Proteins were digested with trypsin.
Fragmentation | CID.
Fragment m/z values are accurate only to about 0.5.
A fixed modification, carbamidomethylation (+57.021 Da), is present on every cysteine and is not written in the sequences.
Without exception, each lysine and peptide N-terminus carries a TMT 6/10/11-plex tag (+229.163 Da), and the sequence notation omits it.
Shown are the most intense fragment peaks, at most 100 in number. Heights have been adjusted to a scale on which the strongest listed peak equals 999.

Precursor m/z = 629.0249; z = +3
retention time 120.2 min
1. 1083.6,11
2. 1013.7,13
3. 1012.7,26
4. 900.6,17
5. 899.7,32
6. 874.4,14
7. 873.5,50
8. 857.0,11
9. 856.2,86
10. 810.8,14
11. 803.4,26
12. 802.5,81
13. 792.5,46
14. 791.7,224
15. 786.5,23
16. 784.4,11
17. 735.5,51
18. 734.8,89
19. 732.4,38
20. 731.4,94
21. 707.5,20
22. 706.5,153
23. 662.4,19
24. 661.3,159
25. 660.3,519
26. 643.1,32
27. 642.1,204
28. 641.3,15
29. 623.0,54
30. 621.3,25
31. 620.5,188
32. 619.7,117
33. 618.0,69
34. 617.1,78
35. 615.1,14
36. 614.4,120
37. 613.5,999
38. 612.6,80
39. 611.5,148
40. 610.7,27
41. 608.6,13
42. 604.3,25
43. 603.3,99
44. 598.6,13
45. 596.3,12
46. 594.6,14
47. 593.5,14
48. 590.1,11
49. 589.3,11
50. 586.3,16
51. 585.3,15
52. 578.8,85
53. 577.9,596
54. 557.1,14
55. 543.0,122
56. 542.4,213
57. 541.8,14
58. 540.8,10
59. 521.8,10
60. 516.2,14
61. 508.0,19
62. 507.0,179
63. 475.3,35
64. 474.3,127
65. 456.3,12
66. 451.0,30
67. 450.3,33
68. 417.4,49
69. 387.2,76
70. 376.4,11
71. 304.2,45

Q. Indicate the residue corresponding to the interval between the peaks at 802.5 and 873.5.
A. Taking the difference yields 71.0, in agreement with alanine (A), residue mass 71.0.

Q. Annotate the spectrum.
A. y2 +ER at 304.2 | y3 +L at 417.4 | y4 +G at 474.3 | y5 +E at 603.3 | y6 +G at 660.3 | y7 +A at 731.4 | y8 +A at 802.5 | y9 +A at 873.5 | b5 at 786.5 | b6 +L at 899.7 | b7 +L at 1012.7 | b7++ at 507.0 | b8 +A at 1083.6 | b9++ +A at 577.9 | b10++ +A at 613.5 | b11++ +G at 642.1 | b12++ +E at 706.5 | b13++ +G at 734.8 | b14++ +L at 791.7 | b15++ +E at 856.2 | b8++ or b3-H2O at 542.4 | y4 M+1 at 475.3 | y5 M+1 at 604.3 | y6 M+1 at 661.3 | y7 M+1 at 732.4 | y8 M+1 at 803.4 | y9 M+1 at 874.4 | b6 M+1 at 900.6 | b7 M+1 at 1013.7

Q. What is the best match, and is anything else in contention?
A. SNELLLLAAAGEGLER, 99%

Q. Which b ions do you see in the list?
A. b5, b6, b7, b8, b9, b10, b11, b12, b13, b14 and b15.

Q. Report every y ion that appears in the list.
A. y2, y3, y4, y5, y6, y7, y8 and y9.

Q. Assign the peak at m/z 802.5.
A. For m/z 802.5, the assignment is y8: the last 8 residues (AAGEGLER), charge 1+.